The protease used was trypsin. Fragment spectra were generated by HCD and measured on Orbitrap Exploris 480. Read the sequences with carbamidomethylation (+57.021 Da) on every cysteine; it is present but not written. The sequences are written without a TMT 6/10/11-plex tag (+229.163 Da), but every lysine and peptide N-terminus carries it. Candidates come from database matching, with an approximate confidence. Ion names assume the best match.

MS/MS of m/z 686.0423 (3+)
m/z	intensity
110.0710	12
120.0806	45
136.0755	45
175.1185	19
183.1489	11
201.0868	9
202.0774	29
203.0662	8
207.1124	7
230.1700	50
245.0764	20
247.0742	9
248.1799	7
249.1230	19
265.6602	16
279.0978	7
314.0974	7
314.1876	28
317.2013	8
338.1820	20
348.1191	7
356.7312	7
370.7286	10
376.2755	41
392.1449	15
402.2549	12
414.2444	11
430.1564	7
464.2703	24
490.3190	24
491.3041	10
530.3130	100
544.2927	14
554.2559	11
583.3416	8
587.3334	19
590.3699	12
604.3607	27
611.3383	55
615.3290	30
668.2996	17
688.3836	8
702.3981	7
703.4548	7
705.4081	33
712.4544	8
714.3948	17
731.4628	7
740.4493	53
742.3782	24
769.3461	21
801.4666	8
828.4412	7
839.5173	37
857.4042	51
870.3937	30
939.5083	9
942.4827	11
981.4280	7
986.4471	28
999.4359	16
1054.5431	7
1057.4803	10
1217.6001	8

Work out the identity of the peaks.
F immonium = 120.0806, Y immonium = 136.0755, intact tag = 230.1700, y1+ = 376.2755, b2+ = 402.2549, y2+ = 490.3190, b3+ = 530.3130, y3-NH3+ = 587.3334, y3+ = 604.3607, y4-NH3+ = 688.3836, y4+ = 705.4081, a5+ = 712.4544, b5+ = 740.4493, b6+ = 839.5173, y6+ = 939.5083, y7+ = 1054.5431, y8+ = 1217.6001

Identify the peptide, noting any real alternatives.
TAQPLVYDSFTNNK (confident)

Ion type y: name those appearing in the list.
y1, y2, y3, y4, y6, y7 and y8.

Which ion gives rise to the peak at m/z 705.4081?
The annotation at m/z 705.4081 is y4+, which stands for the last 4 residues (TNNK), charge 1+.

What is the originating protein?
sulfate adenylyltransferase (EU348_07870, A0A411DL46, Chryseobacterium indologenes), residues 377 to 390.

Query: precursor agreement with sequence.
We calculate m/z 686.0420, so the error is +0.4 ppm.